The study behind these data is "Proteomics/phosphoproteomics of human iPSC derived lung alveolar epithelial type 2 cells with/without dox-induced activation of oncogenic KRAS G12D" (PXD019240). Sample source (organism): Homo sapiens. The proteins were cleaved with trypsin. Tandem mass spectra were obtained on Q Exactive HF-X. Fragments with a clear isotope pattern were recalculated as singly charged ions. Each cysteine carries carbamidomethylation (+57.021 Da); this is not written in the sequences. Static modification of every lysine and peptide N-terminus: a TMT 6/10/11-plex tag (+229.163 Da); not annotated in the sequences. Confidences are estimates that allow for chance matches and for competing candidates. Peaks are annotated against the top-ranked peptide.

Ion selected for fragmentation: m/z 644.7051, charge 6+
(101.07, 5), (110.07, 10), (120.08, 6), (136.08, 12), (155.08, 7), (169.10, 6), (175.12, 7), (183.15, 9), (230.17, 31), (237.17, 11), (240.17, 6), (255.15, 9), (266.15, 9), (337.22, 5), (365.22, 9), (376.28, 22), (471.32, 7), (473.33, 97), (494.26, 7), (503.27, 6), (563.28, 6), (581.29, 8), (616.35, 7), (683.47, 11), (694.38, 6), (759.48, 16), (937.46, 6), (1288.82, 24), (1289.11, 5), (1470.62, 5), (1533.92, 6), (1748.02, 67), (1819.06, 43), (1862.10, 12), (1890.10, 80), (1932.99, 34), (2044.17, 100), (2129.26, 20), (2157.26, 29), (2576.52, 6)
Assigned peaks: 2044.17 b15+; 473.33 y2+; 1890.10 b13+; 1748.02 b11+; 1819.06 b12+; 230.17 intact tag; 2157.26 b16+; 376.28 y1+; 2129.26 a16+; 759.48 b3+; 1862.10 a13+; 683.47 y4+; 237.17 y2++; 266.15 internal PPA; 365.22 internal PGIP; 581.29 internal PPAVES; 155.08 internal PG; 494.26 internal PPAVE; 1533.92 b9+; 169.10 internal AP; 101.07 imm Q
Hits:
1. GKDAASSTKVDAAPGIPPAVESIQDSPLPK (0.90)
Mods: only the fixed ones
Chemical formula: C160[13C]16H292N38[15N]4O53
Calculated mass: 3862.1863 Da
Backbone bonds with an ion: 10 of 29
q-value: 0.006
Protein: Tubulin-specific chaperone C (TBCC, Q15814)
Taxon: Homo sapiens
Neutral mass: 3862.187 Da
Residues the ladder does not order: G1-D3, A4-K9, V10-D11, P14-G15, P17-S26, P27-L28